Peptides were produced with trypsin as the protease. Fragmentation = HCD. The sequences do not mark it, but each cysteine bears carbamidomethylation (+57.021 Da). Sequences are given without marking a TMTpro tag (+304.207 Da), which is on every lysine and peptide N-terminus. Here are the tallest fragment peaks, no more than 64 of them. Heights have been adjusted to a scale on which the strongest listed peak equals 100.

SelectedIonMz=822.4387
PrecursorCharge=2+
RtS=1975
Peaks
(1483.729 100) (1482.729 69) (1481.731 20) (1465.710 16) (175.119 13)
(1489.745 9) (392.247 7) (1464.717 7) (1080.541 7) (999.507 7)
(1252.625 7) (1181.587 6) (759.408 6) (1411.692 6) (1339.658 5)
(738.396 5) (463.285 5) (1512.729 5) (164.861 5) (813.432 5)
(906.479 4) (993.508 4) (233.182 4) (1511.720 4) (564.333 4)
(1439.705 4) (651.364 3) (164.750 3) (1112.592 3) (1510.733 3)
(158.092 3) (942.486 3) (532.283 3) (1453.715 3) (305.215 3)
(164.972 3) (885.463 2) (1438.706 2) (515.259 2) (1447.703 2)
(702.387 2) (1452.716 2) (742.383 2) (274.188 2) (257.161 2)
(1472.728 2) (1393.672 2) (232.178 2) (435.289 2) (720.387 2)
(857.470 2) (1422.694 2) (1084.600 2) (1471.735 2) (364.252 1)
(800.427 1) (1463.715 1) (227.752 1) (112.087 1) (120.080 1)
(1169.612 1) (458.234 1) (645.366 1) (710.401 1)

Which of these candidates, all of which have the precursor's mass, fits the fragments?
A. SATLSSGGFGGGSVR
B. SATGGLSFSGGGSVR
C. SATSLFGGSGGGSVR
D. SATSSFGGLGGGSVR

D fits best. Matched ions (b and y): 11 for A, 11 for B, 13 for C and 21 for D.

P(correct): 0.99
Fragment assignments:
| m/z | ion |
|---|---|
| 175.12 | y(1) |
| 392.25 | b(1) |
| 1080.54 | y(12) |
| 999.51 | b(8) |
| 1252.63 | y(14) |
| 1181.59 | y(13) |
| 759.41 | y(9) |
| 738.40 | b(5) |
| 463.29 | b(2) |
| 813.43 | p-H2O++ |
| 906.48 | y(10) |
| 993.51 | y(11) |
| 564.33 | b(3) |
| 651.36 | b(4) |
| 1112.59 | b(9) |
| 158.09 | y(1)-NH3 |
| 942.49 | b(7) |
| 532.28 | y(6) |
| 305.22 | intact tag |
| 885.46 | b(6) |
| 515.26 | y(6)-NH3 |
| 702.39 | y(8) |
| 742.38 | y(9)-NH3 |
| 274.19 | y(2) |
| 257.16 | y(2)-NH3 |
| 435.29 | a(2) |
| 720.39 | b(5)-H2O |
| 857.47 | a(6) |
| 1084.60 | a(9) |
| 364.25 | a(1) |
| 112.09 | Imm-R-NH3 |
| 120.08 | Imm-F |
| 1169.61 | b(10) |
| 458.23 | y(5)-NH3 |
| 645.37 | y(7) |
| 710.40 | a(5) |